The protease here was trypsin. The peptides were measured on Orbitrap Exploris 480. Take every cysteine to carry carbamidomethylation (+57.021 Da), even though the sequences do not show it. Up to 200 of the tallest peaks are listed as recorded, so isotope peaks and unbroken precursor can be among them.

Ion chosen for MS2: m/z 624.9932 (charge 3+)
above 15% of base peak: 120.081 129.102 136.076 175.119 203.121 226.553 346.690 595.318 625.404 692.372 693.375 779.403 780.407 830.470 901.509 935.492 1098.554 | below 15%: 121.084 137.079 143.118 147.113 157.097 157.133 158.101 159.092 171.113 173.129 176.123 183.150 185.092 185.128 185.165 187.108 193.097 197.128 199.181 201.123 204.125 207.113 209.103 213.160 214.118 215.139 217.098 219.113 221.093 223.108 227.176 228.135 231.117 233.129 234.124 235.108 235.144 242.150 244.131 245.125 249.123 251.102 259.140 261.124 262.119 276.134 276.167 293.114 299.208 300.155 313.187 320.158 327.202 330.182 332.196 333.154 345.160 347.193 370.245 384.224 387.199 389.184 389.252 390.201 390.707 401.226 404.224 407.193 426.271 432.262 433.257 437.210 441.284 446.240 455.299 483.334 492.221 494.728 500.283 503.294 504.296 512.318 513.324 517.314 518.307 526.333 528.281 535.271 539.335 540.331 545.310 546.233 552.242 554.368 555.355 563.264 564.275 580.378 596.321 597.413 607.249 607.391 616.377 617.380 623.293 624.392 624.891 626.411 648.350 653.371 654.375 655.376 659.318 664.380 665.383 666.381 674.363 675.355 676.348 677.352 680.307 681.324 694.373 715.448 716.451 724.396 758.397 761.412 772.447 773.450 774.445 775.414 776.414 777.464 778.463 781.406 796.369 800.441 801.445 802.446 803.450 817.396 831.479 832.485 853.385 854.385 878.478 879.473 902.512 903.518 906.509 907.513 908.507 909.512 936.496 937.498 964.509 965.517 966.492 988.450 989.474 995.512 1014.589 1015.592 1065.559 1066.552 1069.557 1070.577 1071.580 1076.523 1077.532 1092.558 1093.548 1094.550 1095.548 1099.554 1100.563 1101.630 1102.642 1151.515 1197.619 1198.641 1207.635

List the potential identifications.
MVNFAIVYGVSPYGLSR - 0.99

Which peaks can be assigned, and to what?
- 120.081: imm. F
- 121.084: imm. F 13C
- 129.102: internal GV-CO
- 136.076: imm. Y
- 137.079: imm. Y 13C
- 143.118: internal GL-CO
- 157.097: internal GV
- 157.133: internal AI-CO
- 171.113: internal GL
- 173.129: internal LS-CO
- 175.119: y1
- 176.123: y1 13C
- 185.092: internal SP
- 185.128: internal AI
- 185.165: internal IV-CO
- 187.108: internal VS
- 193.097: internal YG-CO
- 201.123: internal LS
- 203.121: a2
- 204.125: a2 13C
- 213.160: internal IV
- 214.118: internal VN
- 219.113: internal FA
- 221.093: internal YG
- 231.117: b2
- 233.129: internal PY-CO
- 234.124: internal NF-CO
- 244.131: internal GVS
- 245.125: y2-NH3
- 261.124: internal PY
- 262.119: internal NF
- 320.158: internal VYG
- 332.196: internal FAI
- 333.154: internal NFA
- 345.160: b3
- 346.690: y6++
- 347.193: y6++ 13C
- 390.201: y7++
- 407.193: internal YGVS
- 432.262: y4
- 446.240: internal NFAI
- 492.221: b4
- 535.271: a5
- 546.233: b5-NH3
- 563.264: b5
- 595.318: y5
- 596.321: y5 13C
- 648.350: a6
- 659.318: b6-NH3
- 674.363: y6-H2O
- 676.348: b6
- 677.352: b6 13C
- 692.372: y6
- 693.375: y6 13C
- 694.373: y6 13C2
- 758.397: b7-NH3
- 775.414: b7
- 776.414: b7 13C
- 779.403: y7
- 780.407: y7 13C
- 781.406: y7 13C2
- 878.478: y8
- 935.492: y9
- 936.496: y9 13C
- 937.498: y9 13C2
- 995.512: b9
- 1077.532: b10-NH3
- 1098.554: y10
- 1099.554: y10 13C
- 1100.563: y10 13C2
- 1197.619: y11
Probably mixed in: RPTLANFYELFQITR (3+), giving y2 276.167, y3 389.252, b6 653.371, y5 664.380, y6 777.464, b7 800.441